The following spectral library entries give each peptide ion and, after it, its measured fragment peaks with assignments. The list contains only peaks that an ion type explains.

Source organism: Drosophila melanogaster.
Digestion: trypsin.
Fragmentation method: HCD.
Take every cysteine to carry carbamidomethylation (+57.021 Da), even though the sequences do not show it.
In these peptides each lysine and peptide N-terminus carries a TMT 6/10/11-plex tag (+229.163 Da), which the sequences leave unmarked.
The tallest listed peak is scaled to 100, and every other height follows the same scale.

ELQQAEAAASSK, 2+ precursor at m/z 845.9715
201.0875	5	internal-AE
230.1702	100	cleaved tag
242.1500	6	internal-LQ
272.1247	4	internal-AEA
331.2183	21	a1
359.2133	87	b1
376.2760	28	y1
444.3034	18	a2
463.3083	22	y2
472.2980	42	b2
532.3293	5	y3-H2O
550.3416	31	y3
572.3616	17	a3
600.3571	62	b3
621.3781	36	y4
692.4157	35	y5
700.4210	11	a4
728.4165	45	b4
763.4529	40	y6
771.4589	9	a5
799.4534	36	b5
836.9691	14	precursor-H2O²⁺
837.4622	20	precursor-NH3²⁺
874.4865	5	y7-H2O
892.4969	24	y7
900.5021	9	a6
928.4957	48	b6
963.5334	29	y8
971.5385	6	a7
982.5085	4	b7-NH3
999.5326	37	b7
1070.5696	30	b8
1073.5822	4	y9-H2O
1074.5649	11	y9-NH3
1091.5927	25	y9
1141.6086	17	b9
1201.6389	4	y10-H2O
1202.6259	7	y10-NH3
1219.6531	10	y10
1228.6388	10	b10
1332.7350	16	y11
ID confidence: almost certain, 99%

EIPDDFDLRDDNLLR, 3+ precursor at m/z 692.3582
112.0874	8	imm R-NH3
120.0811	61	imm F
158.0926	20	y1-NH3
175.1194	100	y1
185.0927	5	internal-PD-CO
213.0874	10	internal-PD
230.1706	44	cleaved tag
235.1083	11	internal-DF-CO
263.1034	6	internal-DF
271.1772	12	y2-NH3
288.2033	10	y2
328.1150	17	internal-PDD
331.2186	21	a1
359.2137	92	b1
401.2878	6	y3
444.3032	25	a2
472.2983	61	b2
498.3047	7	y4-NH3
500.2475	17	internal-DLRD
507.7894	81	y8²⁺
508.2910	83	y8²⁺ iso1
515.3315	35	y4
590.2128	7	internal-PDDFD
630.3589	18	y5
638.8370	11	y10²⁺
684.3781	16	b4
696.3529	9	y11²⁺
727.3740	13	y6-H2O
745.3846	23	y6
780.8746	8	b11²⁺
799.4056	35	b5
837.8948	12	b12²⁺
838.3972	22	b12²⁺ iso1
884.4587	11	y7-NH3
997.5469	5	y8-NH3
1061.5009	20	b7
ID confidence: almost certain, 99%

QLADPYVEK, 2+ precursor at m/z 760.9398
136.0760	18	imm Y
230.1704	100	cleaved tag
330.2344	20	a1
358.2296	42	b1
376.2766	36	y1
443.3192	9	a2
471.3145	21	b2
505.3204	18	y2
542.3510	15	b3
604.3898	13	y3
657.3791	70	b4
767.4521	4	y4
864.5058	50	y5
917.4957	5	b6
979.5349	4	y6
ID confidence: almost certain, 99%

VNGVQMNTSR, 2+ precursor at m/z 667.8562
112.0873	9	imm R-NH3
158.0927	21	y1-NH3
175.1193	57	y1
230.1701	100	cleaved tag
245.1248	17	y2-NH3
262.1517	11	y2
271.1407	13	internal-NGV
285.1562	8	internal-GVQ
301.2436	29	a1
329.2387	22	b1
346.1729	5	y3-NH3
363.1996	5	y3
399.1995	6	internal-NGVQ
415.2878	4	a2
443.2830	13	b2
460.2163	10	y4-NH3
472.3103	5	a3
477.2422	7	y4
500.3050	36	b3
571.3787	16	a4
599.3732	34	b4
608.2837	5	y5
659.3506	11	precursor-NH3²⁺
699.4349	4	a5
719.3159	5	y6-NH3
727.4320	34	b5
736.3409	6	y6
858.4744	6	b6
892.4324	7	y8
972.5139	7	b7
989.4583	7	y9-NH3
1006.4741	16	y9
ID confidence: almost certain, 99%

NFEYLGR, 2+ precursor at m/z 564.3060
112.0873	18	imm R-NH3
120.0811	42	imm F
136.0759	85	imm Y
157.1084	7	y1-H2O
158.0925	49	y1-NH3
175.1191	79	y1
215.1141	26	y2-NH3
230.1705	65	cleaved tag
232.1405	20	y2
249.1233	13	internal-FE-CO
249.1598	15	internal-YL-CO
265.1183	11	internal-EY-CO
277.1186	32	internal-FE
277.1544	9	internal-YL
293.1132	10	internal-EY
316.2178	20	a1
328.1975	12	y3-NH3
344.2128	48	b1
345.2249	10	y3
440.1819	17	internal-FEY
463.2867	18	a2
491.2611	9	y4-NH3
491.2817	44	b2
508.2880	31	y4
592.3293	17	a3
620.3246	100	b3
637.3284	6	y5
755.3943	11	a4
783.3857	22	b4
784.3986	11	y6
ID confidence: almost certain, 99%

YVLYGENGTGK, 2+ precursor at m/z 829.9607
136.0759	7	imm Y
230.1703	100	cleaved tag
365.2394	16	a1
376.2766	16	y1
393.2342	50	b1
433.2987	12	y2
464.3080	13	a2
492.3026	36	b2
534.3453	5	y3
577.3928	4	a3
591.3690	11	y4
605.3871	22	b3
705.4108	10	y5
740.4563	3	a4
768.4501	7	b4
825.4724	3	b5
834.4546	3	y6
891.4739	12	y7
954.5186	3	b6
1037.5204	3	y8-NH3
1054.5380	6	y8
1167.6246	3	y9
ID confidence: almost certain, 99%